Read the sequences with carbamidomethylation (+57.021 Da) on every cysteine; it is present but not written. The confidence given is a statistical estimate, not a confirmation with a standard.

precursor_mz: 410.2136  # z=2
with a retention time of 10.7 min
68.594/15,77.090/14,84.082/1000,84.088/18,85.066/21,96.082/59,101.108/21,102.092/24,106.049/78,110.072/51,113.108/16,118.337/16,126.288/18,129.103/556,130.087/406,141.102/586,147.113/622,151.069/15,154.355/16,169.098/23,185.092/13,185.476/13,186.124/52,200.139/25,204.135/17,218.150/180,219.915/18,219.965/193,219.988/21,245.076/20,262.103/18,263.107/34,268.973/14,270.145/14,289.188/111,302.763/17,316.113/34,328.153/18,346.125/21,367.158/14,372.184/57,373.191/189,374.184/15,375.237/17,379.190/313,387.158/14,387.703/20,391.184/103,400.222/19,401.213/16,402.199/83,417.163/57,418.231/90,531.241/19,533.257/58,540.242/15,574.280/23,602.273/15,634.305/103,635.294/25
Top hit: KADSAEAK - fairly confident
PTMs: none
Elemental formula: C33H58N10O14
Calculated mass: 818.4134 Da
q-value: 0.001
Peak labels:
68.594/15 unknown,77.090/14 unknown,84.082/1000 immonium K-NH3,84.088/18 unknown,85.066/21 unknown,96.082/59 unknown,101.108/21 a1,102.092/24 unknown,106.049/78 unknown,110.072/51 unknown,113.108/16 unknown,118.337/16 unknown,126.288/18 unknown,129.103/556 y1-H2O,130.087/406 y1-NH3,141.102/586 unknown,147.113/622 y1,151.069/15 unknown,154.355/16 unknown,169.098/23 unknown,185.092/13 unknown,185.476/13 unknown,186.124/52 unknown,200.139/25 b2,204.135/17 unknown,218.150/180 y2,219.915/18 unknown,219.965/193 unknown,219.988/21 unknown,245.076/20 unknown,262.103/18 unknown,263.107/34 unknown,268.973/14 unknown,270.145/14 unknown,289.188/111 unknown,302.763/17 unknown,316.113/34 unknown,328.153/18 b7-H2O^2,346.125/21 unknown,367.158/14 unknown,372.184/57 unknown,373.191/189 unknown,374.184/15 unknown,375.237/17 unknown,379.190/313 unknown,387.158/14 unknown,387.703/20 unknown,391.184/103 unknown,400.222/19 y4-H2O,401.213/16 prec-H2O^2,402.199/83 b4,417.163/57 unknown,418.231/90 y4,531.241/19 unknown,533.257/58 unknown,540.242/15 unknown,574.280/23 a6,602.273/15 b6,634.305/103 unknown,635.294/25 unknown

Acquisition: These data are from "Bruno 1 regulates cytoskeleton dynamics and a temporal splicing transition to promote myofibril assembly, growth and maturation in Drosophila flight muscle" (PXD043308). Sample species: Drosophila melanogaster. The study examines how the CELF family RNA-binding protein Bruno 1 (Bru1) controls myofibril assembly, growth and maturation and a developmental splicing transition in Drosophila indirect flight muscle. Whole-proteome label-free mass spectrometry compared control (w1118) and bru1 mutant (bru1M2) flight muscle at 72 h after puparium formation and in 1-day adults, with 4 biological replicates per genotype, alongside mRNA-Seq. Sample details: material: flight muscle. Digest: trypsin. The instrument in this experiment was Q Exactive HF; ions were fragmented by HCD.